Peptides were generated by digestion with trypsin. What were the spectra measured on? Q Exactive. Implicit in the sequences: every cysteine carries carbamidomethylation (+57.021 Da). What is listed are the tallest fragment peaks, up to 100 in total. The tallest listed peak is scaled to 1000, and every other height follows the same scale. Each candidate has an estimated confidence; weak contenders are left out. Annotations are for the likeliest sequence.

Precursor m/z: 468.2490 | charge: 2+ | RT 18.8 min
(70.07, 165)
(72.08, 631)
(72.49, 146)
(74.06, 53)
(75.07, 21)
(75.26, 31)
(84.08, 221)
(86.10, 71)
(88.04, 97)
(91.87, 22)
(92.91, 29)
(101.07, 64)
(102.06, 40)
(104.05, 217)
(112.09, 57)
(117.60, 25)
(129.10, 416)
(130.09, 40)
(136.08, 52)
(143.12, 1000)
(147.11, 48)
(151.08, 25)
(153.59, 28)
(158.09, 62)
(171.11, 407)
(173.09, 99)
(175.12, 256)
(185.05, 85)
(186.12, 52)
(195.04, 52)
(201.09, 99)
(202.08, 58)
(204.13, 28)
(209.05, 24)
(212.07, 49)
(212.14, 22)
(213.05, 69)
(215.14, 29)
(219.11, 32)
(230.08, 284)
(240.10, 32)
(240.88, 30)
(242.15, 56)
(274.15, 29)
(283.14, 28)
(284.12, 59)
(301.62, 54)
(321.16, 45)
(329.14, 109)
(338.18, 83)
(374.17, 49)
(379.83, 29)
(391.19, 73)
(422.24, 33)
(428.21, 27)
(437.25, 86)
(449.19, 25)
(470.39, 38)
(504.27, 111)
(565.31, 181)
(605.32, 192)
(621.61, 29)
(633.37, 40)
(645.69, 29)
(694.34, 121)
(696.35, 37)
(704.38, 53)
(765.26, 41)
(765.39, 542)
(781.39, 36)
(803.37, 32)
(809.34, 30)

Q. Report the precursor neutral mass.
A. Neutral mass = 2 × (m/z − 1.00728) = 934.483 Da.

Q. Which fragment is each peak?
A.
y1 +R	175.12
y2 +Y	338.18
y3 +V	437.25
y4 +Q	565.31
y5 +E	694.34
y6 +A	765.39
b2 +AV	171.11
b3 +A	242.15
y1-NH3	158.09
y2-NH3	321.16
a2	143.12
AE-CO internal	173.09
AE internal	201.09
VAEQ internal	428.21
V immonium	72.08
Q immonium	101.07
E immonium	102.06
R-NH3 immonium	112.09
Y immonium	136.08

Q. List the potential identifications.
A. AVAEQVYR
ID confidence: almost certain, 99%
Not ruled out: none found
Probably co-isolated: DNVTLSER, 2+, precursor 467.23. Ions: b2 230.08, b3 329.14, y3 391.19, y4 504.27, y5 605.32, y6 704.38